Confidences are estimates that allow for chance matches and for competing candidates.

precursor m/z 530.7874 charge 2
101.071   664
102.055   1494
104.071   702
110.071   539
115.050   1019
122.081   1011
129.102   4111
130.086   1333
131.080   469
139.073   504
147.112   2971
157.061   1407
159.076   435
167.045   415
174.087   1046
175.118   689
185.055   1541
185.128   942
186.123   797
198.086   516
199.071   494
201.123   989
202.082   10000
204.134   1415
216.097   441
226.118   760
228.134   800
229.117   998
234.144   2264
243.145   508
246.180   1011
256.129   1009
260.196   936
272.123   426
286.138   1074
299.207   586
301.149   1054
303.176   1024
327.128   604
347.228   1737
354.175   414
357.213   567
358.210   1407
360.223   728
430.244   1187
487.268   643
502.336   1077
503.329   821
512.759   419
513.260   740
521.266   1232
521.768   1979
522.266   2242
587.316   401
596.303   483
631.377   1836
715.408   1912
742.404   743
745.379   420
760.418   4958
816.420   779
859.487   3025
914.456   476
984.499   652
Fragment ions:
- y1 +K, 147.112
- y2 +L, 260.196
- y4 +NK, 502.336
- y5 +E, 631.377
- y6 +E, 760.418
- y7 +V, 859.487
- y7++, 430.244
- y8++ +N, 487.268
- b2 +SN, 202.082
- b3 +V, 301.149
- b8, 914.456
- y1-H2O, 129.102
- y1-NH3, 130.086
- y6-H2O, 742.404
- b2-NH3, 185.055
- a2, 174.087
- parent-NH3++, 522.266
- int. VE-CO, 201.123
- int. VE, 229.117
- int. NK, 243.145
- immonium E, 102.055
Proposed peptide: SNVEENKLK - confident
Modifications: none
Molecular formula: C44H77N13O17
Precursor error: +4.0 ppm
Bonds covered: 7 of 8
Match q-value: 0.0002
Protein: TATA element modulatory factor 1 TATA binding domain-containing protein (AXG93_3017s1040, A0A176WHG9)
Precursor neutral mass: 1059.560 Da
Order taken from the database: N6-K7

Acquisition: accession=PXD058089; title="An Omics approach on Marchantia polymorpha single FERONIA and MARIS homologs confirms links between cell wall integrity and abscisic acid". Biological source: Marchantia polymorpha. Sample details: run type: fraction series; material: thallus with rhizoids; pooled conditions: Tak-1, Tak-2, Mpfer-1, Mpmri-1; extract: strong cation exchange fractionation; fraction: SCX fraction 6. The protein sample was treated with trypsin for digestion. Instrument: Q Exactive Plus, HCD.